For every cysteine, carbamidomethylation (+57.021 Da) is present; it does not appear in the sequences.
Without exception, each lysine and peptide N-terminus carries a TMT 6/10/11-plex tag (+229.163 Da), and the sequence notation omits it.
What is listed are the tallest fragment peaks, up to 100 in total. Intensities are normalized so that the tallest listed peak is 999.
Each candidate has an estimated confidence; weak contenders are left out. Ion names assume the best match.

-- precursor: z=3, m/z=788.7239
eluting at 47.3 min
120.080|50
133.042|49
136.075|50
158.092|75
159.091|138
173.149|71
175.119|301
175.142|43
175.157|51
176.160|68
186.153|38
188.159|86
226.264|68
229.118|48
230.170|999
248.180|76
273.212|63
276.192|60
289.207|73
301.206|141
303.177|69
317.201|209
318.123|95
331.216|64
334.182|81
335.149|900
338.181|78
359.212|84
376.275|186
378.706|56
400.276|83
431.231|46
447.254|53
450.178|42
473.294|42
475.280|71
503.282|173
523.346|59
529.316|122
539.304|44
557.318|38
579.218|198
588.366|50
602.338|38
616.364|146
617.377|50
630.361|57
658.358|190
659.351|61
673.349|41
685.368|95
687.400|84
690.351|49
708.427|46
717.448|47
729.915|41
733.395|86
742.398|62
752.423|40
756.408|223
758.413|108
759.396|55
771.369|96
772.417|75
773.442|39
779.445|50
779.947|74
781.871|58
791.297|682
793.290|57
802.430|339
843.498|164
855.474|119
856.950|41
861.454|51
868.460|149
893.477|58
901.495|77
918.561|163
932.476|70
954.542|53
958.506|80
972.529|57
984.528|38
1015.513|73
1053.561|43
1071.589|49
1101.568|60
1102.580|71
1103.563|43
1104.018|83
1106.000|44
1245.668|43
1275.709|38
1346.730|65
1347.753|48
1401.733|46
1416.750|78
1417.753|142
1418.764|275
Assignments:
mz,ion
175.119,y1
335.149,y2
450.178,y3
579.218,y4
791.297,y6
781.871,y11^2
317.201,b1
503.282,b2
616.364,b3
687.400,b4
802.430,b5
901.495,b6
972.529,b7
1101.568,b8
729.915,b9^2
893.477,b12^2
1015.513,b14^2
158.092,y1-17
318.123,y2-17
289.207,a1
475.280,a2
588.366,a3
602.338,int. EKD
685.368,int. KDPD
133.042,immonium C(cam)
159.091,immonium W
230.170,intact tag
1102.580,b8 13C
Top hit: SWLADVAEKDPDEDCR
Match confidence: 99%
Modified residues: only the fixed ones; Calculated monoisotopic mass: 2363.1469 Da; Precursor mass error: +1.2 ppm; Bonds covered: 14 of 15; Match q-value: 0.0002; From protein: Telomere length regulation protein TEL2 homolog (TELO2, Q9Y4R8); Residues: 799-814; Organism: Homo sapiens; Residues the ladder does not order: P11-D12

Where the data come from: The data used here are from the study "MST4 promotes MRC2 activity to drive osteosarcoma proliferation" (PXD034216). The origin of the sample is Homo sapiens. The sample: strain: SaOS-2; material: osteosarcoma cells; tmt mix: MST4 overexpression and empty vector control, three replicates each. The peptides come from proteins digested with trypsin. Mass spectrometer: Orbitrap Fusion. Fragmentation method: HCD.